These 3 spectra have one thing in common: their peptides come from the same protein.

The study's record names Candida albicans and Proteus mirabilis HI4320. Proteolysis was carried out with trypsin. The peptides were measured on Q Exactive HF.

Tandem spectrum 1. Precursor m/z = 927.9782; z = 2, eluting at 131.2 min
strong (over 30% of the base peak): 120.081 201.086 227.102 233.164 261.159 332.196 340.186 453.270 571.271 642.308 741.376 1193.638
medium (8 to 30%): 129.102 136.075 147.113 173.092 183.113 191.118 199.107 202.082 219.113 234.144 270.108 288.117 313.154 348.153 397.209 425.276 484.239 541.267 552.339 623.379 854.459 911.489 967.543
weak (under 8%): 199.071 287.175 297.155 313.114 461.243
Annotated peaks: {"147.113": "y1+", "234.144": "y2+", "397.209": "y3+", "484.239": "y4+", "571.271": "y5+", "642.308": "y6+", "741.376": "y7+", "854.459": "y8+", "967.543": "y9+", "1193.638": "y11+", "261.159": "b2+", "332.196": "b3+", "461.243": "b4+", "129.102": "y1-H2O+", "233.164": "a2+", "173.092": "AE-CO internal", "191.118": "FA-CO internal", "199.107": "PE-CO internal", "201.086": "AE internal", "202.082": "SN internal", "219.113": "FA internal", "227.102": "PE internal", "270.108": "AES-H2O internal", "288.117": "AES internal", "340.186": "PEL internal", "348.153": "FAE internal", "453.270": "PELI internal", "552.339": "PELIV internal", "623.379": "PELIVA internal", "120.081": "imm F", "136.075": "imm Y"}
Peptide: LFAESNPELIVASSYSK - 99%

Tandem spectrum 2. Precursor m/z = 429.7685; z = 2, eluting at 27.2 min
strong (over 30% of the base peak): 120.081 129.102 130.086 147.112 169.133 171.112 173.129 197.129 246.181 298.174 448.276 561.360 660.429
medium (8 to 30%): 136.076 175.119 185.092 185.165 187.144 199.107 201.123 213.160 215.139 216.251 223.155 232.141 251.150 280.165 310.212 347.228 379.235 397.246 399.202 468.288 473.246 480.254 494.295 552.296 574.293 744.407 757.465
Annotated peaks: {"147.112": "y1+", "246.181": "y2+", "347.228": "y3+", "448.276": "y4+", "561.360": "y5+", "660.429": "y6+", "199.107": "b2+", "298.174": "b3+", "129.102": "y1-H2O+", "130.086": "y1-NH3+", "280.165": "b3-H2O+", "494.295": "b5-H2O+", "171.112": "a2+", "169.133": "PV-CO internal", "173.129": "TV-CO internal", "185.165": "VL-CO internal", "187.144": "LT-CO internal", "197.129": "PV internal", "201.123": "TV internal", "213.160": "VL internal", "215.139": "LT internal", "310.212": "PVL internal"}
Peptide: TPVLTTVK - 99%

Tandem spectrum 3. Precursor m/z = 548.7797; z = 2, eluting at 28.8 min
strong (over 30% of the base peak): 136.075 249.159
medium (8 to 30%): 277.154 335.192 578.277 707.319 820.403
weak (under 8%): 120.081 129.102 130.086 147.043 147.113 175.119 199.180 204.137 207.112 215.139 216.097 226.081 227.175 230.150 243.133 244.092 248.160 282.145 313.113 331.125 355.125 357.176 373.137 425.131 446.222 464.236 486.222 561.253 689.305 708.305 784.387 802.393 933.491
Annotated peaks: {"147.113": "y1+", "248.160": "y2+", "335.192": "y3+", "464.236": "y4+", "578.277": "y5+", "707.319": "y6+", "820.403": "y7+", "933.491": "y8+", "277.154": "b2+", "129.102": "y1-H2O+", "130.086": "y1-NH3+", "230.150": "y2-H2O+", "446.222": "y4-H2O+", "561.253": "y5-NH3+", "689.305": "y6-H2O+", "802.393": "y7-H2O+", "249.159": "a2+", "199.180": "LL-CO internal", "215.139": "LE-CO internal", "216.097": "EN-CO internal", "226.081": "EN-H2O internal", "227.175": "LL internal", "243.133": "LE internal", "244.092": "EN internal", "313.113": "NES-H2O internal", "331.125": "NES internal", "355.125": "ENE-H2O internal", "357.176": "LEN internal", "373.137": "ENE internal", "486.222": "LENE internal", "136.075": "imm Y"}
Peptide: YLLENESTK - 99%

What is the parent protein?
Aminotransferase (aspC, B4EVB7, Proteus mirabilis).

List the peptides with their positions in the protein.
TPVLTTVK (43-50), YLLENESTK (55-63), LFAESNPELIVASSYSK (230-246).

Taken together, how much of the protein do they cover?
The coverage comes to 34 of 396 residues, or 9%.